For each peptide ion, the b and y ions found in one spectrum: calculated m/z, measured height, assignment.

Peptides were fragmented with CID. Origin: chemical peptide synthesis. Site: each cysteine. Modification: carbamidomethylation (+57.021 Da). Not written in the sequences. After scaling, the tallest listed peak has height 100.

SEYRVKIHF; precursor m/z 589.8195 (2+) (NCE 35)
	166.086 = 1 y(1)+
	217.082 = 1 b(2)+
	303.145 = 15 y(2)+
	318.161 = 1 b(5)++
	322.200 = 1 y(5)++
	380.145 = 1 b(3)+
	382.208 = 1 b(6)++
	416.229 = 4 y(3)+
	438.751 = 1 b(7)++
	481.782 = 71 y(7)++
	507.280 = 100 b(8)++
	536.246 = 4 b(4)+
	544.324 = 7 y(4)+
	546.303 = 4 y(8)++
	635.315 = 2 b(5)+
	643.393 = 2 y(5)+
	763.410 = 9 b(6)+
	799.494 = 1 y(6)+
	876.494 = 16 b(7)+
	962.557 = 1 y(7)+
	1013.553 = 2 b(8)+

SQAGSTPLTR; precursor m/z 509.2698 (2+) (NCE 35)
	175.119 = 1 y(1)+
	216.098 = 46 b(2)+
	276.167 = 2 y(2)+
	287.135 = 21 b(3)+
	294.179 = 1 y(5)++
	344.156 = 5 b(4)+
	389.251 = 1 y(3)+
	401.725 = 3 y(8)++
	431.188 = 6 b(5)+
	465.754 = 2 y(9)++
	486.303 = 25 y(4)+
	532.236 = 5 b(6)+
	587.351 = 16 y(5)+
	629.289 = 1 b(7)+
	674.383 = 12 y(6)+
	731.405 = 48 y(7)+
	742.373 = 1 b(8)+
	802.442 = 100 y(8)+
	843.421 = 1 b(9)+
	930.500 = 1 y(9)+

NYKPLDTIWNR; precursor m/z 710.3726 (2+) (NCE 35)
	278.114 = 6 b(2)+
	289.162 = 1 y(2)+
	345.190 = 1 y(5)++
	366.190 = 1 b(6)++
	406.208 = 2 b(3)+
	459.246 = 2 y(7)++
	473.256 = 1 b(8)++
	475.241 = 3 y(3)+
	503.261 = 1 b(4)+
	507.772 = 3 y(8)++
	566.295 = 1 b(9)++
	571.819 = 20 y(9)++
	588.325 = 2 y(4)+
	616.345 = 2 b(5)+
	623.317 = 1 b(10)++
	653.351 = 3 y(10)++
	689.373 = 21 y(5)+
	731.372 = 7 b(6)+
	804.400 = 5 y(6)+
	832.420 = 1 b(7)+
	917.484 = 2 y(7)+
	945.504 = 1 b(8)+
	1014.537 = 100 y(8)+
	1131.583 = 1 b(9)+
	1142.632 = 4 y(9)+
	1245.626 = 1 b(10)+
	1305.695 = 1 y(10)+

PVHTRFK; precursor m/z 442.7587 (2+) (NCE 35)
	147.113 = 6 y(1)+
	197.128 = 12 b(2)+
	218.121 = 1 b(4)++
	276.169 = 2 y(4)++
	294.181 = 6 y(2)+
	296.172 = 3 b(5)++
	334.187 = 9 b(3)+
	344.698 = 100 y(5)++
	369.706 = 16 b(6)++
	394.232 = 17 y(6)++
	450.282 = 4 y(3)+
	551.330 = 27 y(4)+
	591.336 = 5 b(5)+
	688.389 = 52 y(5)+
	738.405 = 9 b(6)+
	787.457 = 3 y(6)+

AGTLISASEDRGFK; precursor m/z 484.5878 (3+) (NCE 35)
	129.066 = 1 b(2)+
	147.113 = 1 y(1)+
	176.105 = 1 y(3)++
	230.114 = 3 b(3)+
	254.156 = 7 y(4)++
	294.181 = 1 y(2)+
	311.669 = 6 y(5)++
	343.198 = 4 b(4)+
	351.203 = 1 y(3)+
	376.190 = 1 y(6)++
	419.706 = 4 y(7)++
	455.225 = 47 y(8)++
	456.282 = 7 b(5)+
	498.741 = 65 y(9)++
	507.304 = 2 y(4)+
	543.314 = 1 b(6)+
	551.280 = 1 b(11)++
	555.283 = 100 y(10)++
	611.825 = 40 y(11)++
	614.351 = 1 b(7)+
	622.331 = 1 y(5)+
	653.325 = 4 b(13)++
	662.349 = 22 y(12)++
	690.859 = 5 y(13)++
	701.383 = 1 b(8)+
	751.373 = 1 y(6)+
	838.405 = 1 y(7)+
	909.442 = 1 y(8)+
	945.452 = 1 b(10)+
	996.474 = 1 y(9)+